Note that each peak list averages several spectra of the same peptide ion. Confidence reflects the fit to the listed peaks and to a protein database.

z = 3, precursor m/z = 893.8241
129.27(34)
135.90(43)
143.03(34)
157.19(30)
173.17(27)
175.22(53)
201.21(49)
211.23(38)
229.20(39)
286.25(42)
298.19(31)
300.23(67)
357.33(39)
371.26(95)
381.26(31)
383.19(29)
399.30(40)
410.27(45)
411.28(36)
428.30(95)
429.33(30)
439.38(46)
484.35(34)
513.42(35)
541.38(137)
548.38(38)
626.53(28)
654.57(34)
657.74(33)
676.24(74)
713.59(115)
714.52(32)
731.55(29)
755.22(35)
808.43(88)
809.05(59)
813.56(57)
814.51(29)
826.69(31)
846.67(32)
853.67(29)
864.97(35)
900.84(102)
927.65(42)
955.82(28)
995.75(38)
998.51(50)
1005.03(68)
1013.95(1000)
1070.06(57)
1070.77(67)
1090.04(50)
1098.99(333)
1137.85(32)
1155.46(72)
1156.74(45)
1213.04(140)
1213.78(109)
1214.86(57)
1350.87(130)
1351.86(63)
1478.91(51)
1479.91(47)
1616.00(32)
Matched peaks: 175.22 -> y(1)+, 713.59 -> y(6)+, 826.69 -> y(7)+, 1156.74 -> y(11)+, 1213.78 -> y(12)+, 1350.87 -> y(13)+, 1478.91 -> y(14)+, 1616.00 -> y(15)+, 808.43 -> y(15)++, 864.97 -> y(16)++, 900.84 -> y(17)++, 1013.95 -> y(19)++, 1098.99 -> y(21)++, 1155.46 -> y(22)++, 1213.04 -> y(23)++, 143.03 -> b(2)+, 371.26 -> b(4)+, 484.35 -> b(5)+, 541.38 -> b(6)+, 654.57 -> b(7)+, 157.19 -> y(1)-H2O+, 513.42 -> a(6)+, 714.52 -> y(6)+ isotope, 1214.86 -> y(12)+ isotope, 1351.86 -> y(13)+ isotope, 1479.91 -> y(14)+ isotope
Interpretation: AAIDLGIPEAIHQHGGTATLPQIVTR
Est. probability: 0.99
Modifications: none
Explained intensity: 64%

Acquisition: The sample originates from Zea mays. Fragmentation was carried out by HCD. Fragments were measured at unit resolution, so match them within 0.5 m/z.